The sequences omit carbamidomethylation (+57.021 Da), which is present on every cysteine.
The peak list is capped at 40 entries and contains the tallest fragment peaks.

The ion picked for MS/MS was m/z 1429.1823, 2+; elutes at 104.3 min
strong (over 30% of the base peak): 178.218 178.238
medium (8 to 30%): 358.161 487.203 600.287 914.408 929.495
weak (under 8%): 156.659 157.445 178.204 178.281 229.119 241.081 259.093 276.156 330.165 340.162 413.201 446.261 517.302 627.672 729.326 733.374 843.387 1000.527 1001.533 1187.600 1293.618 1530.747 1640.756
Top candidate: [Acetyl]-SEVEIENAATIEGNTAADAPVTDAAVEK - probable, 90%
Monoisotopic mass: 2856.3513 Da; Mass error: -0.4 ppm; Intensity explained: 44%; Cleavages seen: 12 of 27; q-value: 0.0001; Precursor neutral mass: 2856.350 Da
Labelled peaks:
ion	m/z
internal EV	229.119
b2-H2O	241.081
b2	259.093
y2	276.156
a3	330.165
b3	358.161
internal PVTD	413.201
y4	446.261
b4	487.203
y5	517.302
b5	600.287
b6	729.326
y7	733.374
b8	914.408
y9	929.495
y10	1000.527
y10 M+1	1001.533
y17-H2O	1640.756

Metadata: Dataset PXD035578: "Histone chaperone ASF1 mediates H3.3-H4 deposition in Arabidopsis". The sample was obtained from Arabidopsis thaliana. The study asks whether the Arabidopsis histone chaperone ASF1 works with the HIRA (H3.3) or CAF-1 (H3.1) deposition pathway. Immunoprecipitation-mass spectrometry of tagged ASF1A and ASF1B from inflorescences identified interacting proteins, alongside genetic, chromatin and transcriptomic analyses of asf1 mutants. Proteolytic enzyme: trypsin. Fragmented using HCD.